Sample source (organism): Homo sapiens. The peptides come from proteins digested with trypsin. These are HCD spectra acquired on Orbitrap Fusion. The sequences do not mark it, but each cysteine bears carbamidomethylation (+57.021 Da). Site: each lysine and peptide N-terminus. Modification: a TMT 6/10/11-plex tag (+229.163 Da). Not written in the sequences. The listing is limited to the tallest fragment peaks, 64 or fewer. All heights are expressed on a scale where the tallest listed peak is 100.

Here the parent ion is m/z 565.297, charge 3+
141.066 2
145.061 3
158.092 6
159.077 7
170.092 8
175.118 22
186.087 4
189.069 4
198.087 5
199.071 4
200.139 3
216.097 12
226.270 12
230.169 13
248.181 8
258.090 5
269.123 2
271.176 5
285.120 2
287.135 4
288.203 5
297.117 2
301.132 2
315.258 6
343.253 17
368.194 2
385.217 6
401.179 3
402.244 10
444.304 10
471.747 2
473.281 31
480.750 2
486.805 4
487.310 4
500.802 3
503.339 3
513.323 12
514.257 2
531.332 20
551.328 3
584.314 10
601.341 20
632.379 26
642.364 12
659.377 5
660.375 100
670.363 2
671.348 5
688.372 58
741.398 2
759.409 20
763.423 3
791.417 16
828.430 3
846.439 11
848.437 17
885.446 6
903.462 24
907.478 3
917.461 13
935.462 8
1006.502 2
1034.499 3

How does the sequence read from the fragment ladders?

Precursor at m/z 565.297 and 3+, hence neutral mass 1692.869 Da.

With water plus a proton (19.018) as the starting point, the y ladder from the C-terminus reads:
y1 175.118: +156.100 = R
y2 288.203: +113.085 = L/I
y3 402.244: +114.041 = N
y4 473.281: +71.037 = A
y5 601.341: +128.060 = Q
y6 688.372: +87.031 = S
y7 759.409: +71.037 = A
y8 846.439: +87.030 = S
y9 903.462: +57.023 = G
y10 1034.499: +131.037 = M
Delta mass, final y ion to intact peptide (MH+): 659.38 = a stretch of undetermined residues

b ladder from the N-terminus, baseline proton = 1.007:
b1 343.253: +342.246 = L/I with the terminal +229.16
b2 444.304: +101.051 = T
b3 531.332: +87.028 = S
b4 660.375: +129.043 = E
b5 791.417: +131.042 = M
b6 848.437: +57.020 = G
b7 935.462: +87.025 = S
b8 1006.502: +71.040 = A

Record: peptide ITSEMGSASQANIR, matched; mass 1692.867 Da, calculated. Telling L from I takes more than these masses.

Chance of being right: 0.99
Assigned peaks: y1 +R at 175.118; y2 +I at 288.203; y3 +N at 402.244; y4 +A at 473.281; y5 +Q at 601.341; y6 +S at 688.372; y7 +A at 759.409; y8 +S at 846.439; y9 +G at 903.462; y10 +M at 1034.499; b1 +I at 343.253; b2 +T at 444.304; b3 +S at 531.332; b4 +E at 660.375; b5 +M at 791.417; b6 +G at 848.437; b7 +S at 935.462; b8 +A at 1006.502; y1-NH3 at 158.092; y2-NH3 at 271.176; y3-NH3 at 385.217; y5-NH3 at 584.314; y6-H2O at 670.363; y6-NH3 at 671.348; y7-H2O at 741.398; y8-H2O at 828.430; y9-H2O at 885.446; b3-H2O at 513.323; b4-H2O at 642.364; b7-H2O at 917.461; a1 at 315.258; a3 at 503.339; a4 at 632.379; a5 at 763.423; a7 at 907.478; SA-H2O internal at 141.066; GS internal at 145.061; SA internal at 159.077; AN internal at 186.087; MG internal at 189.069; SQ-H2O internal at 198.087; SQ internal at 216.097; ASQ-H2O internal at 269.123; ASQ internal at 287.135; SQAN internal at 401.179; tag ion at 230.169